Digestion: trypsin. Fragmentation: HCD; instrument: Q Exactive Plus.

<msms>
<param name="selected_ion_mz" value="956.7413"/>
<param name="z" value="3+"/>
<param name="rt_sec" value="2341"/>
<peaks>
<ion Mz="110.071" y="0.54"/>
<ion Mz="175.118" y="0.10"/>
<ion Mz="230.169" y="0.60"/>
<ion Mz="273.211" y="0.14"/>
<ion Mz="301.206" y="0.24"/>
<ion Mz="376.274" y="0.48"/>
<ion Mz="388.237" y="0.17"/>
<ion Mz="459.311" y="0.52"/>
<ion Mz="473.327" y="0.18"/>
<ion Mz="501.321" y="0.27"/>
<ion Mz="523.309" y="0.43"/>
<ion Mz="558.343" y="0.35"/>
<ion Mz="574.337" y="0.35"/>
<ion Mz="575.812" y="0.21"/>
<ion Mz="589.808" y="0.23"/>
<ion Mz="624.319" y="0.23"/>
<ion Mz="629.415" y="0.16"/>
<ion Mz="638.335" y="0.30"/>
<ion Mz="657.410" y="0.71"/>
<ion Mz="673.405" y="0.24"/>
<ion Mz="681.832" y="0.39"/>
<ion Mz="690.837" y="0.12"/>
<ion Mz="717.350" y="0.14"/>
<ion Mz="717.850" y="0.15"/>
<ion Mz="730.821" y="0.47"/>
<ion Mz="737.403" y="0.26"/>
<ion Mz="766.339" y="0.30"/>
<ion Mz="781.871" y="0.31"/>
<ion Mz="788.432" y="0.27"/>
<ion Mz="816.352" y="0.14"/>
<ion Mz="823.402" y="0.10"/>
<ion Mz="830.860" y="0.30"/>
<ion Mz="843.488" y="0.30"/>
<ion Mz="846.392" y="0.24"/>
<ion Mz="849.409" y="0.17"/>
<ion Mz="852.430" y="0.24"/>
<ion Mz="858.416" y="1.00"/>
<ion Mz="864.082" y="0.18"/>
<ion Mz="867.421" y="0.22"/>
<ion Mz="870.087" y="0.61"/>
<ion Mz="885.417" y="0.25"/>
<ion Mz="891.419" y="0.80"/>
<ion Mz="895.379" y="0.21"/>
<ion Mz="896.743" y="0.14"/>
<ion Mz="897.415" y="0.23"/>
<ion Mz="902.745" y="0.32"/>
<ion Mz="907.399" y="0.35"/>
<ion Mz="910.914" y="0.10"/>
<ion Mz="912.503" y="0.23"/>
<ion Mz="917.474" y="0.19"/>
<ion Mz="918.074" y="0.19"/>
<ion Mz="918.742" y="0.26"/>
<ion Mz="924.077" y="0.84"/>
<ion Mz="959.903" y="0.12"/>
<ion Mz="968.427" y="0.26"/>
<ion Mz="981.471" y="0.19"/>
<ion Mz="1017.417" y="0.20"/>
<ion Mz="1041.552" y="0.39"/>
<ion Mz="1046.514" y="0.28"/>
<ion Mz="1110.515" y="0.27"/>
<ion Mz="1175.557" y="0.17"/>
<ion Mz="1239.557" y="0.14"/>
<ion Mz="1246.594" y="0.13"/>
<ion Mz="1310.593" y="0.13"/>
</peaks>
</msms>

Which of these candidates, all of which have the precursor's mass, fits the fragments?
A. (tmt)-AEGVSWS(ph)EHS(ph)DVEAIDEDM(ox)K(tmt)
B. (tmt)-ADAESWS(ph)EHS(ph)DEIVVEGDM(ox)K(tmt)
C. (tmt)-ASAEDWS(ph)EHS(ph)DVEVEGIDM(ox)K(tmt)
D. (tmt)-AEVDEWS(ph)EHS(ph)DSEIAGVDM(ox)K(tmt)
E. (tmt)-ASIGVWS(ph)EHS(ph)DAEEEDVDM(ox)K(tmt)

E = (tmt)-ASIGVWS(ph)EHS(ph)DAEEEDVDM(ox)K(tmt).

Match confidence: 99%
Assigned peaks: 110.071 imm H, 230.169 tag ion, 273.211 a1, 301.206 b1, 376.274 y1, 388.237 b2, 459.311 y2-CH4SO, 473.327 a3, 501.321 b3, 523.309 y2, 558.343 b4, 574.337 y3-CH4SO, 589.808 b9-H3PO4++, 629.415 a5, 638.335 y3, 657.410 b5, 673.405 y4-CH4SO, 730.821 b11-H3PO4++, 737.403 y4, 766.339 b12-H3PO4++, 788.432 y5-CH4SO, 816.352 y12-H3PO4++, 830.860 b13-H3PO4++, 843.488 b6, 852.430 y5, 895.379 b14-H3PO4++, 912.503 b7-H3PO4, 917.474 y6-CH4SO, 924.077 parent-H3PO4+++, 959.903 b15-H3PO4++, 981.471 y6, 1017.417 b16-H3PO4++, 1041.552 b8-H3PO4, 1046.514 y7-CH4SO, 1110.515 y7, 1175.557 y8-CH4SO, 1239.557 y8, 1246.594 y9-CH4SO, 1310.593 y9